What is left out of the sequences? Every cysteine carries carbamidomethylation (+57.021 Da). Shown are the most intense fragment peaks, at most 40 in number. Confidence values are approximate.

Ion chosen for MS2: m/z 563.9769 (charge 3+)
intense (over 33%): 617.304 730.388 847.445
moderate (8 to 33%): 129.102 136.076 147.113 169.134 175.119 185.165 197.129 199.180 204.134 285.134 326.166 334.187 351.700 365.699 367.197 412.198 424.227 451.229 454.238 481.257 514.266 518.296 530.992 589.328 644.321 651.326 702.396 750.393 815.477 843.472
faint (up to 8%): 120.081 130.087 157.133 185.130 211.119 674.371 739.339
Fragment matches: 120.081: imm. F, 129.102: y1-18, 130.087: y1-17, 136.076: imm. Y, 147.113: y1, 169.134: int. PV-28, 197.129: int. PV, 204.134: y2, 211.119: b2-17, 285.134: int. HF, 326.166: y5^2+, 334.187: int. PVH, 365.699: b6^2+, 367.197: y3, 424.227: y7^2+, 454.238: b4, 481.257: int. PVHF, 514.266: y4, 617.304: b5, 644.321: int. PVHFY, 651.326: y5, 702.396: a6, 730.388: b6, 750.393: y6, 815.477: a7, 843.472: b7, 847.445: y7
Best candidate: ARPEYLIPVHFYGK - 99%
Precursor error: +3.0 ppm
Intensity explained: 80%
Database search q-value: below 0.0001
Protein match: Alpha-1,4 glucan phosphorylase (NEMVEDRAFT_v1g246875, A7SR65)
Position in protein: 195-208
Taxon: Nematostella vectensis
Precursor neutral mass: 1688.909 Da

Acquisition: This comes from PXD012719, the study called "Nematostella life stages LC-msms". Organism(s): Nematostella vectensis. The enzyme used for digestion was trypsin. These are HCD spectra acquired on Q Exactive.